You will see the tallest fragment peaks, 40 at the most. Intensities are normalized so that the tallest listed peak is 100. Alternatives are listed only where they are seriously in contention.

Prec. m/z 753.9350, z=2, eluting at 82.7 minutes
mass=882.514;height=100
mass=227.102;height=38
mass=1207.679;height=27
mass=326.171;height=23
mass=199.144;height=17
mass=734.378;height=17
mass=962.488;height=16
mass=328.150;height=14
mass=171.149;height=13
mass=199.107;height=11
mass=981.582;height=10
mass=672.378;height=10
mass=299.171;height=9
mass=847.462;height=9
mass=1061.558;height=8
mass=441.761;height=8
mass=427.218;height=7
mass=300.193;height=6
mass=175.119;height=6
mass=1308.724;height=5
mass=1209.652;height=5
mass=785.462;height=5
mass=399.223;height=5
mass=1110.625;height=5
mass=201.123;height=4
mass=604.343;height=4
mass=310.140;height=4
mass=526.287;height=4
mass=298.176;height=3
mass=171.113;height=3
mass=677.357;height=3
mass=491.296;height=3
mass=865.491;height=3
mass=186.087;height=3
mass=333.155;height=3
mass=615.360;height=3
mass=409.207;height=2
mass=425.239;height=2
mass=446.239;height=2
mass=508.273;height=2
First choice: VVTPEVPLGGAQAIR
Certainty: 99%
Other contenders: nothing close
Modifications: none; Chemical formula: C67H115N19O20; Theoretical neutral mass: 1505.8566 Da; Precursor mass error: -0.7 ppm; Explained intensity: 83%; Cleavages seen: 9 of 14; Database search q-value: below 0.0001; From protein: Gamma-glutamyltranspeptidase, putative (SPO3411, Q5LN01); Residues: 489-503; Taxon: Ruegeria pomeroyi
Fragment annotation:
175.12 → y1 +R
615.36 → y6
672.38 → y7 +G
785.46 → y8 +L
882.51 → y9 +P
441.76 → y9²⁺
981.58 → y10 +V
491.30 → y10²⁺
1110.63 → y11 +E
1207.68 → y12 +P
604.34 → y12²⁺
1308.72 → y13 +T
199.14 → b2 +VV
300.19 → b3 +T
526.29 → b5 +PE
865.49 → y9-NH3
508.27 → b5-H2O
171.15 → a2
171.11 → int LG
186.09 → int GGA
199.11 → int TP
201.12 → int VT
227.10 → int PE
298.18 → int VTP
299.17 → int LGGA
310.14 → int TPE-H2O
326.17 → int PEV
328.15 → int TPE
427.22 → int VTPE

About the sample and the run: Organisms in this study: Alteromonas macleodii and Ruegeria pomeroyi DSS-3. Sample conditions: strain: DSS-3; material: cells; medium: glucose + acetate. Digestion enzyme: trypsin. Acquisition instrument: Orbitrap Fusion.